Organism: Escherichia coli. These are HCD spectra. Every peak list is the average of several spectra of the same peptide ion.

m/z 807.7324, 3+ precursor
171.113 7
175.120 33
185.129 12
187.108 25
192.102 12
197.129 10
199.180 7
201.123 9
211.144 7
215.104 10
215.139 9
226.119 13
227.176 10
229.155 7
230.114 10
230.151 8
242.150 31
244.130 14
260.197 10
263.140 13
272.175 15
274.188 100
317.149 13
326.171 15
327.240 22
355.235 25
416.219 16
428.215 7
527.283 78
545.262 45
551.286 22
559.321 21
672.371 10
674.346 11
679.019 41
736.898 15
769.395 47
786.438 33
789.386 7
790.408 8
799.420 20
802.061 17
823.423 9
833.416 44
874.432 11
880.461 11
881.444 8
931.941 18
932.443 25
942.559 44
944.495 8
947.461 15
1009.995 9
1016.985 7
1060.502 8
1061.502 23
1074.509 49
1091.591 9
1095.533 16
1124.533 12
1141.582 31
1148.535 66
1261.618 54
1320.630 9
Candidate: DVGDMQLYRIEVGRDDGVEVR (fairly confident)
Modified residues: none
Monoisotopic mass: 2420.1754 Da
Explained intensity: 35%
Backbone bonds with an ion: 9 of 20
From protein: ATP-dependent RNA helicase DeaD (deaD, P0A9P6)
Taxon: Escherichia coli
Residues the ladder does not order: G3-E11, V12-R14, G17-V18
Ions assigned: y1 175.12 | y2 274.19 | y5 559.32 | y6 674.35 | y7 789.39 | y10^2 551.29 | y20^3 769.40 | b2 215.10 | b11 1320.63 | b15^2 874.43 | b16^2 931.94 | b18^2 1010.00 | b19^2 1074.51 | y14-NH3^2 823.42 | y19-NH3^2 1095.53 | b9-H2O 1060.50 | a2 187.11 | a3 244.13 | prec-NH3^3 802.06 | b16^2 13C 932.44